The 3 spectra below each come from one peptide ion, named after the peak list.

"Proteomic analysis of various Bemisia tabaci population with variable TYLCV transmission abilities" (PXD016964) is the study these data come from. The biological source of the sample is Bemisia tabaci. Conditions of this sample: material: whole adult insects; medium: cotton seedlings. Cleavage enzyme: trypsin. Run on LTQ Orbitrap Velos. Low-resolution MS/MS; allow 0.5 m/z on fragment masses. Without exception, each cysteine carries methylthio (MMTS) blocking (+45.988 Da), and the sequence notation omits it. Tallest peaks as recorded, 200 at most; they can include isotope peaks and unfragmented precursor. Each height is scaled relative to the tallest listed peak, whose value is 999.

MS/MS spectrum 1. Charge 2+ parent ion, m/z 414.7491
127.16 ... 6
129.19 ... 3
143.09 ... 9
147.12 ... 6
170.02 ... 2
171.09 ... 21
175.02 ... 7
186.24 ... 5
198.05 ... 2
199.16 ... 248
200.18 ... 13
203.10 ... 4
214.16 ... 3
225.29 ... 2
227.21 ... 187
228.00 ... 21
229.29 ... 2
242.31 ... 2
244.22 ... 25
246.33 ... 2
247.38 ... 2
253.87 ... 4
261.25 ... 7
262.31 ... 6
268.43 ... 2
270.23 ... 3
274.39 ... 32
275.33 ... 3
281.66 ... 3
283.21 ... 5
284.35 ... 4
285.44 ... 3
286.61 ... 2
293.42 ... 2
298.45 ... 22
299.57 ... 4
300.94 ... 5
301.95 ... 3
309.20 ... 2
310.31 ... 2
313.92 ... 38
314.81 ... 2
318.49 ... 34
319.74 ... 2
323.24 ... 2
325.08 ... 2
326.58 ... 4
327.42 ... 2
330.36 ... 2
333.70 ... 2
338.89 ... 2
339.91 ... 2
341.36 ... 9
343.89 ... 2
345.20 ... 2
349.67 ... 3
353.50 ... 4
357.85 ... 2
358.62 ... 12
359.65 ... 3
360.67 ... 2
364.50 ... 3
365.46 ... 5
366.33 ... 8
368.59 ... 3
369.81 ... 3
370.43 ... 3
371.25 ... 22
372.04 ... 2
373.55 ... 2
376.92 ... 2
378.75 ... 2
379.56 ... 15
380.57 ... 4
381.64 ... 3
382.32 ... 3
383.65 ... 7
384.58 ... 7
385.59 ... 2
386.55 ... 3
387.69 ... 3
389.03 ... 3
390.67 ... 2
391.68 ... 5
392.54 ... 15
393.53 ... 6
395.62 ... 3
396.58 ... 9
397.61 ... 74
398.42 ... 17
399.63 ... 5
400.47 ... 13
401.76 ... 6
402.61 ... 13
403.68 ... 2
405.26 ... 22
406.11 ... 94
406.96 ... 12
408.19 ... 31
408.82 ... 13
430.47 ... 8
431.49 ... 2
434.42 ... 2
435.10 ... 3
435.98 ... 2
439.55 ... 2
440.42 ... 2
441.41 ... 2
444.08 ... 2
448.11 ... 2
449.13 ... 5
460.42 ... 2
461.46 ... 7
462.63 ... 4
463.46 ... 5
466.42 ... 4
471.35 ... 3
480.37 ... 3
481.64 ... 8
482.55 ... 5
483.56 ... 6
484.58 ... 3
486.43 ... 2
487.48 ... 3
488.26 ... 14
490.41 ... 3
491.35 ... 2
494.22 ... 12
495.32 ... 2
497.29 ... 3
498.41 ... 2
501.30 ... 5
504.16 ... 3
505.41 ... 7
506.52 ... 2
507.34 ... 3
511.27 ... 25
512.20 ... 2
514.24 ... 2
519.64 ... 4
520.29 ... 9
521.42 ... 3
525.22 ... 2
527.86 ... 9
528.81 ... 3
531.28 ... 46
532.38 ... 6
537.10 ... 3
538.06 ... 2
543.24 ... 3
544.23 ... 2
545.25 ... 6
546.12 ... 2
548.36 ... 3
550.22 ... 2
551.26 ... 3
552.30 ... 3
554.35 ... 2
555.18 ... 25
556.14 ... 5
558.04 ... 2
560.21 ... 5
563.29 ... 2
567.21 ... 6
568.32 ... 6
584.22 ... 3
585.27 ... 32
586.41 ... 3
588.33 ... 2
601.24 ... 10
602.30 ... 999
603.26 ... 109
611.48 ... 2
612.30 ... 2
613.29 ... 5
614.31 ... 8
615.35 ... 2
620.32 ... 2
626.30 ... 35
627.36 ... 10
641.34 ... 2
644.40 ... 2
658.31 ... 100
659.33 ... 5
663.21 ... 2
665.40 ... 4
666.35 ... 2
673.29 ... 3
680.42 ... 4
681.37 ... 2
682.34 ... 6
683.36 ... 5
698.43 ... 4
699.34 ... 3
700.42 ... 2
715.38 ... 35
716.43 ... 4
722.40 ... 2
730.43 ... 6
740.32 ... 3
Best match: LIANVGNK, probability 0.95
Assigned peaks: y6 = 602.30 | a2 = 199.16 | b2 = 227.21 | y6 isotope = 603.26 | y5 = 531.28 | y7 = 715.38 | y6-NH3 = 585.27 | b5 = 511.27 | y2-NH3 = 244.22 | y5 isotope = 532.38 | y7 isotope = 716.43 | y6-NH3 isotope = 586.41 | b5 isotope = 512.20

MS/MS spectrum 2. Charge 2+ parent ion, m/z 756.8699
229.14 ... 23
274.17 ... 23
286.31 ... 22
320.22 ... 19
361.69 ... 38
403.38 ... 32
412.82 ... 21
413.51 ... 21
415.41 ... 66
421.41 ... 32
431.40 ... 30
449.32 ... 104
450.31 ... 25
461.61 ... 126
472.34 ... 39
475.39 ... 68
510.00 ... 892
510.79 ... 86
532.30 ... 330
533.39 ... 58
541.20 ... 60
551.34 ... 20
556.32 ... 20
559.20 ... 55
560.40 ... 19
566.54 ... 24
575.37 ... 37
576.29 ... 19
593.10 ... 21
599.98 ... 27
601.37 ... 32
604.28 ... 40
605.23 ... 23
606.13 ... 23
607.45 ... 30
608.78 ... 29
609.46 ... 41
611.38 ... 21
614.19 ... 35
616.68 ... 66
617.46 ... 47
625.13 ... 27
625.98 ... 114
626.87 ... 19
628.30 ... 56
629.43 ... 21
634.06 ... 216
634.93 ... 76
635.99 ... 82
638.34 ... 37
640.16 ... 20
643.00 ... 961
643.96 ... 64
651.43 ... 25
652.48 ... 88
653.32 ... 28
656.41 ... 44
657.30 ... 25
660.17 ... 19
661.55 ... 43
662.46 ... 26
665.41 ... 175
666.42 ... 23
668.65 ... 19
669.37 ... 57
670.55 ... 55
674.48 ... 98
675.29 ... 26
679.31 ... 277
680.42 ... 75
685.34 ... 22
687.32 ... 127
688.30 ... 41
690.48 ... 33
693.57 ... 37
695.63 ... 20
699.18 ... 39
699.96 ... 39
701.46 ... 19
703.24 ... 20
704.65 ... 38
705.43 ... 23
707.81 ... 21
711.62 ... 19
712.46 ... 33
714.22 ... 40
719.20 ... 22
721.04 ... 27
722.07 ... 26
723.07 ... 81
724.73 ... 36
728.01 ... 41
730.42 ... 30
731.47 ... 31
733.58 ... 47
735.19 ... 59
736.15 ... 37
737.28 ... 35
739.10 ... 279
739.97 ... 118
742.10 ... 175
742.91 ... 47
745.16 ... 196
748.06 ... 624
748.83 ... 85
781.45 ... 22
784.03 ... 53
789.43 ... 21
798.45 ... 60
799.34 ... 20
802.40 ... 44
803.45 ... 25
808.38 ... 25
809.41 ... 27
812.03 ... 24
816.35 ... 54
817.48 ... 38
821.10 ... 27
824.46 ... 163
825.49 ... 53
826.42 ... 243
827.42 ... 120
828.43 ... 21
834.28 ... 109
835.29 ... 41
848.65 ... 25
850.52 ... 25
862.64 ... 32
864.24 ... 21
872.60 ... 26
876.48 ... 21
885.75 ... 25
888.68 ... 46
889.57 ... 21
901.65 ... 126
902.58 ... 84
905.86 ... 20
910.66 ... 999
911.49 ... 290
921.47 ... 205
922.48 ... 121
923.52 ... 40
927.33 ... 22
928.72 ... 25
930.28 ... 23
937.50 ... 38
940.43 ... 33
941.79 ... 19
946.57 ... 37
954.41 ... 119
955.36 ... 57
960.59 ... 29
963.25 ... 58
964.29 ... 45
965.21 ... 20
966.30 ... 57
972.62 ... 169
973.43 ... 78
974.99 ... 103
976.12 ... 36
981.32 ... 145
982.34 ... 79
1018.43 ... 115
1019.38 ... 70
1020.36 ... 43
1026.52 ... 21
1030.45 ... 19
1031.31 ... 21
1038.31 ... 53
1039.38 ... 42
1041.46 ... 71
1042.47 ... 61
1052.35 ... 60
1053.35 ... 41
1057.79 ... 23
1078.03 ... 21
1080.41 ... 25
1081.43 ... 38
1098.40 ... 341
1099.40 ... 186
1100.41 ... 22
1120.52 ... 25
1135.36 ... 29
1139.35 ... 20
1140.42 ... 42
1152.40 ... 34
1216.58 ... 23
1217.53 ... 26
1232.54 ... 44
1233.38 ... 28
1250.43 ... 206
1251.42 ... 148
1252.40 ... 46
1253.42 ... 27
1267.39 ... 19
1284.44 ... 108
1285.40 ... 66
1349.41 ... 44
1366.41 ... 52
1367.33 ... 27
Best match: DIGEGSQFFGNTLK, probability 0.99
Assigned peaks: y12^2+ = 643.00 | parent-H2O^2+ = 748.06 | y10 = 1098.40 | y5 = 532.30 | y6 = 679.31 | y7 = 826.42 | y10 isotope = 1099.40 | b9 = 981.32 | b7 = 687.32 | y7 isotope = 827.42 | y8 = 954.41 | b8 = 834.28 | y12 = 1284.44 | b9 isotope = 982.34 | y6 isotope = 680.42 | y9 = 1041.46 | y12 isotope = 1285.40 | b6-H2O = 541.20 | y5 isotope = 533.39 | y8 isotope = 955.36 | b6 = 559.20 | b8-H2O = 816.35 | b8 isotope = 835.29 | b7 isotope = 688.30 | b11 = 1152.40 | y7-NH3 = 809.41 | y7-H2O = 808.38 | b2 = 229.14 | b6 isotope = 560.40

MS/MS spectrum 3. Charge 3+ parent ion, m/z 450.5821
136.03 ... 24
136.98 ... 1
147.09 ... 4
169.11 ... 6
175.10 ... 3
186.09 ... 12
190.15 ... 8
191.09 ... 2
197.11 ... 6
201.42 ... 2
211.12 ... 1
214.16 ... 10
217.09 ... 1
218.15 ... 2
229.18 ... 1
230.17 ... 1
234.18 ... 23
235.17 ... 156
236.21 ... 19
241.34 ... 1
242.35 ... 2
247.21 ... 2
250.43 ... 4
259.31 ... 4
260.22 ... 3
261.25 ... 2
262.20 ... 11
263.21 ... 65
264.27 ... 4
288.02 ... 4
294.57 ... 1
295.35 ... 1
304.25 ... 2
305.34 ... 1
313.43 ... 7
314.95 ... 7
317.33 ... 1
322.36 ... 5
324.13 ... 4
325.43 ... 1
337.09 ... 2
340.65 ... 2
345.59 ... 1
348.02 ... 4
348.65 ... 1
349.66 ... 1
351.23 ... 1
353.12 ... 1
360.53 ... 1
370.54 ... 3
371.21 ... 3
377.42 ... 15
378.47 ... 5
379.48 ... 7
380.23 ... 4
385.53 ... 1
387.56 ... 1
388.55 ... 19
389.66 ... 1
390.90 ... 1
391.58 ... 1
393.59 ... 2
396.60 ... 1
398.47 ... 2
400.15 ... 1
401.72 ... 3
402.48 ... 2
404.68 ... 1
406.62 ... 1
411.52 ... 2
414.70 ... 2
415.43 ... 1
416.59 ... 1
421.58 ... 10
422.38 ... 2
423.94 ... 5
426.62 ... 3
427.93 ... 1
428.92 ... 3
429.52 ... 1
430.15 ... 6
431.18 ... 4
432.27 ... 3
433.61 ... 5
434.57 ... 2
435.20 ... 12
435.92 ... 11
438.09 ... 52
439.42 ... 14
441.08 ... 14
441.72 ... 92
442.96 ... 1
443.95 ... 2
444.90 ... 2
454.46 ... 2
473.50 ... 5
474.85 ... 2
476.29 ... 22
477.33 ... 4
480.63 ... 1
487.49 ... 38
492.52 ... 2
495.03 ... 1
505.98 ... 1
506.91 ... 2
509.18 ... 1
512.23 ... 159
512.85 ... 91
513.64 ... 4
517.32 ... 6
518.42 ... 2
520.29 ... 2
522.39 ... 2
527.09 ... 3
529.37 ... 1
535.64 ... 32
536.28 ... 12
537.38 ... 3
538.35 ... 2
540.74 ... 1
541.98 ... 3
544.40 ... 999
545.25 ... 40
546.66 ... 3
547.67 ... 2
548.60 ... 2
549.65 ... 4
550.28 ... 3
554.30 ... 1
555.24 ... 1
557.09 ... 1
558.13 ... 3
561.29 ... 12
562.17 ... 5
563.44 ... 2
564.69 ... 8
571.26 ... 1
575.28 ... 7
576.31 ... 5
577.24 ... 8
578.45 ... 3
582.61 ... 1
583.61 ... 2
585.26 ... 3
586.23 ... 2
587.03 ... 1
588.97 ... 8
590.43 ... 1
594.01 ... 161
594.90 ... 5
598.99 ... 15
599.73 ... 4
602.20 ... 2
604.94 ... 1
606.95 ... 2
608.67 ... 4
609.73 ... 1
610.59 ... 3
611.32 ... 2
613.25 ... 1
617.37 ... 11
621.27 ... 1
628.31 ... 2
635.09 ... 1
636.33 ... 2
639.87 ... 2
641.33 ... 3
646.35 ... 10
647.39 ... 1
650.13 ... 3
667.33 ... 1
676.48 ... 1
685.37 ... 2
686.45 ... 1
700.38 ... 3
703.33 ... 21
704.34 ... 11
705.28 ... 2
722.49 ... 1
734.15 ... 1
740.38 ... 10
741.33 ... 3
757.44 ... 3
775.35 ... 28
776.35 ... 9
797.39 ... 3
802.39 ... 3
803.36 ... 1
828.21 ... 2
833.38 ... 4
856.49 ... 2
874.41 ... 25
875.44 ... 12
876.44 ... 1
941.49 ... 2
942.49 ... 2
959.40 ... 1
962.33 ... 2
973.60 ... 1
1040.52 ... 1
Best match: YVNVVEEEKLK, probability 0.99
Assigned peaks: y9^2+ = 544.40 | y10^2+ = 594.01 | a2 = 235.17 | b2 = 263.21 | y7^2+ = 438.09 | y8^2+ = 487.49 | y6 = 775.35 | y7 = 874.41 | b4 = 476.29 | y7 isotope = 875.44 | y6 isotope = 776.35 | b4 isotope = 477.33